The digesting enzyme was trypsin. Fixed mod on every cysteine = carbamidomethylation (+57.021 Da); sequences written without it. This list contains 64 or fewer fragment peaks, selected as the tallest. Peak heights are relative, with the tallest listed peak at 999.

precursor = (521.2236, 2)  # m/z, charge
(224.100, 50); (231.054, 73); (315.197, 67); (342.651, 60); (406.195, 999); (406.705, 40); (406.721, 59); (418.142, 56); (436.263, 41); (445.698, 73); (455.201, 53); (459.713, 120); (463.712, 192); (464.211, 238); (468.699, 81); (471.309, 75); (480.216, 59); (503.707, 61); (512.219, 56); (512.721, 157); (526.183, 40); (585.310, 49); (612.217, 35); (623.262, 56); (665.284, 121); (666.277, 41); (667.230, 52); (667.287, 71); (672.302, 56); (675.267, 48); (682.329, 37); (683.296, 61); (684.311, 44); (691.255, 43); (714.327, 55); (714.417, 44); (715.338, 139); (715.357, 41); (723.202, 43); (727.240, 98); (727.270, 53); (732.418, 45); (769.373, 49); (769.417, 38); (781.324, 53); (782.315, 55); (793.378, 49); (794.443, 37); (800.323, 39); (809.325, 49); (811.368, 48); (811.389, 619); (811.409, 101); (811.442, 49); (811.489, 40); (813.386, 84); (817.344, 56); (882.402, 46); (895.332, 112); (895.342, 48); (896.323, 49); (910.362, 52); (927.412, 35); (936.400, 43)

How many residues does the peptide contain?
Length: 8 residues.

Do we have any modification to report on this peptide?
Yes - phosphorylation on Y4.

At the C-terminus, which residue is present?
It is lysine (K).

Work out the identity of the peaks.
* 315.197 = y3
* 471.309 = y4
* 714.327 = y5
* 811.389 = y6
* 406.195 = y6²⁺
* 463.712 = y7²⁺
* 727.240 = b5
* 895.332 = b7
* 455.201 = y7-NH3²⁺
* 512.219 = prec-H2O²⁺
* 612.217 = internal-DPY[Phospho]R

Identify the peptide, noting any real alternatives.
DDPY[Phospho]RPAK
Match confidence: 99%

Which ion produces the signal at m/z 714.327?
Identity of m/z 714.327: y5 - the last 5 residues (YRPAK), charge 1+.

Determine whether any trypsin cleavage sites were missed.
The peptide contains none.